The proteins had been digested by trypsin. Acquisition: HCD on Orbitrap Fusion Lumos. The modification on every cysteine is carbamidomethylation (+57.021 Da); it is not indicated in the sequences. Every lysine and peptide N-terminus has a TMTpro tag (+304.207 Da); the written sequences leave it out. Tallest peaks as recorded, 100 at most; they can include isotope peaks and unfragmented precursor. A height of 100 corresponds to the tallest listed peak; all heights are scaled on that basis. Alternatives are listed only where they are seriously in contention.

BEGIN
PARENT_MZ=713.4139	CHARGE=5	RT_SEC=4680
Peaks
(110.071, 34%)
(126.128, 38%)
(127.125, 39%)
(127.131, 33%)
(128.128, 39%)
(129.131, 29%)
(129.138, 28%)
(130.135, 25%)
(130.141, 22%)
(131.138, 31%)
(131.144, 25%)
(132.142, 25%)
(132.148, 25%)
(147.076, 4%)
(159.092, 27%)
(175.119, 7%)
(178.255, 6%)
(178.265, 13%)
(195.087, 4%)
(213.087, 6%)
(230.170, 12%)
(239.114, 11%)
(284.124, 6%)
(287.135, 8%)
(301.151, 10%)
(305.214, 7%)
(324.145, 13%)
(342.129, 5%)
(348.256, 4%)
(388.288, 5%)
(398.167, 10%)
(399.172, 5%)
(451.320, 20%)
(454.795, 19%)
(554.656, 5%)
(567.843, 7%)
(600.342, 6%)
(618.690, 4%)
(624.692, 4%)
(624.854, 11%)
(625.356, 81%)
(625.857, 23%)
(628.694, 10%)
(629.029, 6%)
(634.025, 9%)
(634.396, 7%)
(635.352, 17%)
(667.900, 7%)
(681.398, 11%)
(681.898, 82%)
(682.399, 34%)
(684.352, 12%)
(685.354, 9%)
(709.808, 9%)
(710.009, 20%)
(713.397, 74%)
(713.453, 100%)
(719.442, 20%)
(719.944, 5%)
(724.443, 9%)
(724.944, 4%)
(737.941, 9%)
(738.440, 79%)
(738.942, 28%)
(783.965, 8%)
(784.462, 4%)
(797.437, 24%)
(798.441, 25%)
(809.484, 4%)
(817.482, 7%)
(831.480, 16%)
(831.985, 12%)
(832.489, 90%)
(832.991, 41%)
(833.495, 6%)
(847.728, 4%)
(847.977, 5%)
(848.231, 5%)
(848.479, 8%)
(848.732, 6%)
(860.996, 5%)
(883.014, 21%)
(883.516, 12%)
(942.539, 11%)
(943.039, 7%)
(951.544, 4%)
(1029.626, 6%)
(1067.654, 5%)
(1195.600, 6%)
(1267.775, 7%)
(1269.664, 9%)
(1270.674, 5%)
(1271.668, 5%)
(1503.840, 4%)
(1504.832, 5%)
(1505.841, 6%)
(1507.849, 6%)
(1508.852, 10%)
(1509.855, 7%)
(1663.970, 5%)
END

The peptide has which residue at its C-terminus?
Arginine (R).

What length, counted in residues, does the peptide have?
The peptide has 23 residues.

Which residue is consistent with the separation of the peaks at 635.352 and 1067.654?
Delta = 432.302; match: lysine (K) with a TMTpro tag (residue mass 432.302).

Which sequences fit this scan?
#1 GKNPEDLIWHTPEGISIKPLYSR	very high, 99%

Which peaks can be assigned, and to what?
imm. H = 110.071 | reporter = 126.128 | reporter = 127.125 | reporter = 127.131 | reporter = 128.128 | reporter = 129.131 | reporter = 129.138 | reporter = 130.135 | reporter = 130.141 | reporter = 131.138 | reporter = 131.144 | reporter = 132.142 | reporter = 132.148 | imm. W = 159.092 | y(1) = 175.119 | int. HT = 239.114 | int. PEG = 284.124 | whole tag = 305.214 | int. WH = 324.145 | int. PED = 342.129 | b(3)++ = 454.795 | b(5)++ = 567.843 | b(10)+++ = 600.342 | b(6)++ = 625.356 | b(6)++ isotope = 625.857 | b(11)+++ = 634.025 | y(5) = 635.352 | b(7)++ = 681.898 | b(7)++ isotope = 682.399 | p-H2O^5 = 709.808 | p-NH3^5 = 710.009 | y(10)++ = 719.442 | y(10)++ isotope = 719.944 | b(8)++ = 738.440 | b(8)++ isotope = 738.942 | y(11)++ = 783.965 | y(11)++ isotope = 784.462 | b(9)++ = 831.480 | b(9)++ isotope = 831.985 | y(12)++ = 832.489 | y(12)++ isotope = 832.991 | y(12)++ 2nd isotope = 833.495 | y(13)++ = 883.014 | y(13)++ isotope = 883.516 | y(14)-H2O++ = 942.539 | y(14)-H2O++ isotope = 943.039 | y(14)++ = 951.544 | y(6) = 1067.654 | y(8) = 1267.775 | y(12) = 1663.970

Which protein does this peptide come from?
Methylmalonyl-CoA mutase, mitochondrial (Mmut, P16332), residues 51 to 73.